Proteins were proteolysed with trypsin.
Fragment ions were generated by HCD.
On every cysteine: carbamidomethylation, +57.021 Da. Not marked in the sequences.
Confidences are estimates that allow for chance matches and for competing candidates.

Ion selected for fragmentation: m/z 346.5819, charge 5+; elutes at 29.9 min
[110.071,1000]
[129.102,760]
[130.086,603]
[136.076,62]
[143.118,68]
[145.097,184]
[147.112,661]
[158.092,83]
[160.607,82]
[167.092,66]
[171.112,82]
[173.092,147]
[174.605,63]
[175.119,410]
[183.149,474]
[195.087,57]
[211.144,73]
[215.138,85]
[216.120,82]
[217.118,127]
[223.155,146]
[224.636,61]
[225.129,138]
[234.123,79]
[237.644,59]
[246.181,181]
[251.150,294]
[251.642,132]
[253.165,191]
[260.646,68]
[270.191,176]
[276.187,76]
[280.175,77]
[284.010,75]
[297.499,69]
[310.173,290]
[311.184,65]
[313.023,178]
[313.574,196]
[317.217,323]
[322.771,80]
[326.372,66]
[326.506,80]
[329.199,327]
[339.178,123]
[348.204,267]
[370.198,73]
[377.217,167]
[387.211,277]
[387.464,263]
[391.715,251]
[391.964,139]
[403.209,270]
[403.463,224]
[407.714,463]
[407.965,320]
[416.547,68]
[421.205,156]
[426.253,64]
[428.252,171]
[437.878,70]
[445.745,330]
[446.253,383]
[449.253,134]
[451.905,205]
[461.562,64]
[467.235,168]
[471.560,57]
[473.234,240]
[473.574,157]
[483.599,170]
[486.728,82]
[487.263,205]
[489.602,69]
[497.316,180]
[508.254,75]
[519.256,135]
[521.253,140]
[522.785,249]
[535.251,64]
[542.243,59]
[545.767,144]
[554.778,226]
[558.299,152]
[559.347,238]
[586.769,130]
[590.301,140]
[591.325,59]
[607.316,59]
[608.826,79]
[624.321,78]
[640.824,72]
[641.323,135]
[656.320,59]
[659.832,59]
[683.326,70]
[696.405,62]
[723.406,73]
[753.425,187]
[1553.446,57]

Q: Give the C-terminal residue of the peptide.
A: Lysine, i.e. K.

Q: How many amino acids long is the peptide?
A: The peptide is 16 residues long.

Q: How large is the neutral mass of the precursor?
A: Neutral mass: 1727.873 Da; formula: (m/z − 1.00728) × 5.

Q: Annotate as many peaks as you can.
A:
147.112 y1+ +K
246.181 y2+ +V
317.217 y3+ +A
446.253 y4+ +E
559.347 y5+ +L
280.175 y5++
696.405 y6+ +H
753.425 y7+ +G
377.217 y7++
445.745 y8++ +H
297.499 y8+++
519.256 y9++ +M[Oxidation]
554.778 y10++ +A
590.301 y11++ +A
640.824 y12++ +T
473.234 y13+++ +H
326.372 y15^5 +PL
449.253 b4+
225.129 b4++
471.560 b13+++
129.102 y1-H2O+
130.086 y1-NH3+
428.252 y4-H2O+
487.263 y9-CH4SO++
522.785 y10-CH4SO++
545.767 y10-H2O++
558.299 y11-CH4SO++
608.826 y12-CH4SO++
216.120 b4-H2O++
171.112 a2+
348.204 internal PLH
591.325 internal PLHTAA
110.071 imm. H

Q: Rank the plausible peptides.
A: TPLHTAAM[Oxidation]HGHLEAVK
How sure: 99%
Runners-up: none in contention